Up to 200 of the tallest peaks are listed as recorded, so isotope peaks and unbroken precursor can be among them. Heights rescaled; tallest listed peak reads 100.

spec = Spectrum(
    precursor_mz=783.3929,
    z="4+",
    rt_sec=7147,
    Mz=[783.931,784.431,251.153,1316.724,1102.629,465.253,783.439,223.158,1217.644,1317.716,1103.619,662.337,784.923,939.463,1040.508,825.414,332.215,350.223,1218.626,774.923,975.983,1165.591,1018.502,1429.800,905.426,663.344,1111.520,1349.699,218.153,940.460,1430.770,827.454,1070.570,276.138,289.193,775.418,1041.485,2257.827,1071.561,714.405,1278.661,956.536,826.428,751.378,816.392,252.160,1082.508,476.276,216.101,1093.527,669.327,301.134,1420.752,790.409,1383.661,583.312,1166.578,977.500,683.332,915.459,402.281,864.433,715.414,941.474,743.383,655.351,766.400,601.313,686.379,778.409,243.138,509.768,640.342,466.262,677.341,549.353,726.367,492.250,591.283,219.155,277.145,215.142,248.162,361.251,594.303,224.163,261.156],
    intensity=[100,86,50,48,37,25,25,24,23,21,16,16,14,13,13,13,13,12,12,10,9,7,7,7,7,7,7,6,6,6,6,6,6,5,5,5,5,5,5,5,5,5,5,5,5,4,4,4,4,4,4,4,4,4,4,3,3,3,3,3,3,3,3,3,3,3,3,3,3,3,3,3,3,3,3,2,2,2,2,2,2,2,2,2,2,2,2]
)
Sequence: LTKEEILENWNMFVGSQATNYGEDLTK
How sure: near certain, 99%
Mods: none
Mass error: +14.7 ppm
Explained intensity: 16%
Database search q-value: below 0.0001
Explained peaks:
y6 662.337
y8 939.463
y9 1040.508
y7 825.414
y6 isotope 663.344
y10 1111.520
y8 isotope 940.460
b9 1070.570
b6 714.405
b8 956.536
b12^2 751.378
b13-17^2 816.392
y4 476.276
y10-18 1093.527
y13 1383.661
b5-18 583.312
y13-18^2 683.332
b6 isotope 715.414
b5 601.313
b11-17^2 677.341
b2 215.142
y2 248.162
y3 361.251

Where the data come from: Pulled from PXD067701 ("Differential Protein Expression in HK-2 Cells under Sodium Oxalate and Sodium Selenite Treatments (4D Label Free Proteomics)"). Taxonomy: Homo sapiens. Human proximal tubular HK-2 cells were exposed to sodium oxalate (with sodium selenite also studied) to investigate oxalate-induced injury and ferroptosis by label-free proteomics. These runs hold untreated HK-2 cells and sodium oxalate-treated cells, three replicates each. Cleaved with trypsin. Setup: Q Exactive, HCD.